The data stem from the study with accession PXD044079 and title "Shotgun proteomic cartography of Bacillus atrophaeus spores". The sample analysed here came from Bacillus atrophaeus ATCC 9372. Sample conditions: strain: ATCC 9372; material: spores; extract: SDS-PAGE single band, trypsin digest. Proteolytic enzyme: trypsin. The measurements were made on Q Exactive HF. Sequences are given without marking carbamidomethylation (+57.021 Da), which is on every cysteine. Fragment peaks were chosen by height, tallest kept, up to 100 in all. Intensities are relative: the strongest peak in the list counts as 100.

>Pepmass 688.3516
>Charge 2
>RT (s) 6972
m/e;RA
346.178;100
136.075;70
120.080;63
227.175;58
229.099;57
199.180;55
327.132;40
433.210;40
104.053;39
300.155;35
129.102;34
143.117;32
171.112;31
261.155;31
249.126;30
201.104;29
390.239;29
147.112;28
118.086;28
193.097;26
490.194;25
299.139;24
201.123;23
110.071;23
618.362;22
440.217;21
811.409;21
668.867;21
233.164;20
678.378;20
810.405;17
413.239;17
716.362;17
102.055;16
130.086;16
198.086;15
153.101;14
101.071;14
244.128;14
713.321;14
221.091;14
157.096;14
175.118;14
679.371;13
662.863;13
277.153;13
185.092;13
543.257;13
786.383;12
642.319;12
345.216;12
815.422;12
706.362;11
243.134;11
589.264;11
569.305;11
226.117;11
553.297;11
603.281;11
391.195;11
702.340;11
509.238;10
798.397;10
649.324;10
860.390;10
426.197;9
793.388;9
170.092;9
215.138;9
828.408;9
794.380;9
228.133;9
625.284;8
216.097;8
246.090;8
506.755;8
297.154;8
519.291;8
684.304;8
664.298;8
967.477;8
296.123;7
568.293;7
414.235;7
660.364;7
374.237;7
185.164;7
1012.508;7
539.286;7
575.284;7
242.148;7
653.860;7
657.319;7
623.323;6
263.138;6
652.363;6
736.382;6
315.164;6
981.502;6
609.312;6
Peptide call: LLYYYVQSPMV
Estimated confidence: 99%
Cleavages seen: 8 of 10
From protein: Endoglucanase (BATR1942_02720, A0ABM5LUB2)
Observed mass: 1374.689 Da
Residues the ladder does not order: V6-Q7
Fragment matches: 346.18 = y_3 | 136.08 = Imm-Y | 227.18 = b_2 | 199.18 = a_2 | 433.21 = y_4 | 104.05 = Imm-M | 249.13 = y_2 | 390.24 = b_3 | 118.09 = y_1 | 490.19 = internal YYY | 440.22 = internal LYY | 716.36 = b_5 | 101.07 = Imm-Q | 543.26 = y_5-H2O | 642.32 = y_6-H2O | 589.26 = internal YYYV | 553.30 = b_4 | 603.28 = internal LYYY | 391.20 = internal YVQ | 426.20 = internal YYV | 297.15 = internal VQS-H2O | 1012.51 = b_8-H2O | 315.16 = internal VQS